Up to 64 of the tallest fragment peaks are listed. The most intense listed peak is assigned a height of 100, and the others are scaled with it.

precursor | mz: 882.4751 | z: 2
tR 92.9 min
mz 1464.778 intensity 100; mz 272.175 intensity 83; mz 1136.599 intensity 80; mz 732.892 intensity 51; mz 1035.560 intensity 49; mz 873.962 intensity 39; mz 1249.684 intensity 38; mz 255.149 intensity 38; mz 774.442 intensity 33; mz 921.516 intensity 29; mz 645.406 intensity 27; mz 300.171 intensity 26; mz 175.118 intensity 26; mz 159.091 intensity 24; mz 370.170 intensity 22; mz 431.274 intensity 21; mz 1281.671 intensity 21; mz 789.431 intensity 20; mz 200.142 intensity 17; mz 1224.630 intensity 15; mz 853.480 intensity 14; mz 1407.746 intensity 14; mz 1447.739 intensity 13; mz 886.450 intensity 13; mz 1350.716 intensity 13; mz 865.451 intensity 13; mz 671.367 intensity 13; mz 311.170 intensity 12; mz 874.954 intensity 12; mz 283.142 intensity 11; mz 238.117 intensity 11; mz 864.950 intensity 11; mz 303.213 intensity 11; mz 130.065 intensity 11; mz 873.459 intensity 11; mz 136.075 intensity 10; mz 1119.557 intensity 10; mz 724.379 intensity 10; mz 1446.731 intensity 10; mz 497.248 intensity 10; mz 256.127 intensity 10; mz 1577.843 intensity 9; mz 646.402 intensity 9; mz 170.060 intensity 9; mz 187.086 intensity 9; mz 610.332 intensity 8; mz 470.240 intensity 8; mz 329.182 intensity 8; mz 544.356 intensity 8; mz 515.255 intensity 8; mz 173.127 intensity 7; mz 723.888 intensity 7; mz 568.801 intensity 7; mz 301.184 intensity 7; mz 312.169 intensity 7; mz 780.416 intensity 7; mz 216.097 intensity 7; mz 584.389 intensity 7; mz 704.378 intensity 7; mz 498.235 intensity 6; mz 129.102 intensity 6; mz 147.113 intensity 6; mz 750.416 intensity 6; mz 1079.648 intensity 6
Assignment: WLGGTLTNFETIQKR
Chance of being right: 0.99
Modified residues: none; Molecular formula: C80H126N22O23; Monoisotopic mass: 1762.9366 Da; Mass error: -0.6 ppm; Share of listed intensity explained: 71%; Backbone bonds with an ion: 14 of 14; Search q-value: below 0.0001; Precursor neutral mass: 1762.936 Da
Identified fragments:
175.118: y1
303.213: y2
431.274: y3
544.356: y4
645.406: y5
774.442: y6
921.516: y7
1035.560: y8
1136.599: y9
568.801: y9^2+
1249.684: y10
1350.716: y11
1407.746: y12
704.378: y12^2+
1464.778: y13
732.892: y13^2+
1577.843: y14
789.431: y14^2+
300.171: b2
515.255: b5
1119.557: b10
1447.739: y13-17
723.888: y13-18^2+
724.379: y13-17^2+
780.416: y14-18^2+
497.248: b5-18
610.332: b6-18
272.175: a2
873.459: parent-18^2+
873.962: parent-17^2+
216.097: internal TN
311.170: internal LTN-18
329.182: internal LTN
159.091: immonium W

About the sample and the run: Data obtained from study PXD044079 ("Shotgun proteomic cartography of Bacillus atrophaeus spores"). Sample organism: Bacillus atrophaeus ATCC 9372. The enzyme used for digestion was trypsin. Acquisition was done on Q Exactive HF.